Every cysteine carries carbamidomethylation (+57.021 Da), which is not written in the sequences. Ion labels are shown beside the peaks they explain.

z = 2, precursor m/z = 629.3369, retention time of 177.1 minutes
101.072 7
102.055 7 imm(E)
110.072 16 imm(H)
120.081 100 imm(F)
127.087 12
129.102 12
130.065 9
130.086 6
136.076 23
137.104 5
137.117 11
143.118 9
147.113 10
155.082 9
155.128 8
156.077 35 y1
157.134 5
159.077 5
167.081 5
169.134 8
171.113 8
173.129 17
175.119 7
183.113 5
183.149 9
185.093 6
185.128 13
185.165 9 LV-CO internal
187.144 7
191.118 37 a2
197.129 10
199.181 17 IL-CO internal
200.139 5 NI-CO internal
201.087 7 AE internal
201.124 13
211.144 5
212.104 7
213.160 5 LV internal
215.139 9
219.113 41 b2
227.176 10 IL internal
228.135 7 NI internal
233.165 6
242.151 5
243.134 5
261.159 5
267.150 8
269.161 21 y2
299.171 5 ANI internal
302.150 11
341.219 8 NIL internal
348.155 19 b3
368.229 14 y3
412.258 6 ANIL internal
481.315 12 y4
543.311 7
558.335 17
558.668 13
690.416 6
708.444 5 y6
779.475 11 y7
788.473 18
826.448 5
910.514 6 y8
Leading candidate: FAEMANILVIH
Assignment confidence: 99%
Modifications: none
Molecular formula: C58H92N14O15S
Calculated monoisotopic mass: 1256.6587 Da
Cleavages seen: 8 of 10
Protein match: Protein VAC14 homolog (VAC14, Q08AM6)
Location: 256-266
Organism: Homo sapiens

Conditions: The sample is from Homo sapiens. For these spectra the fragmentation method was HCD.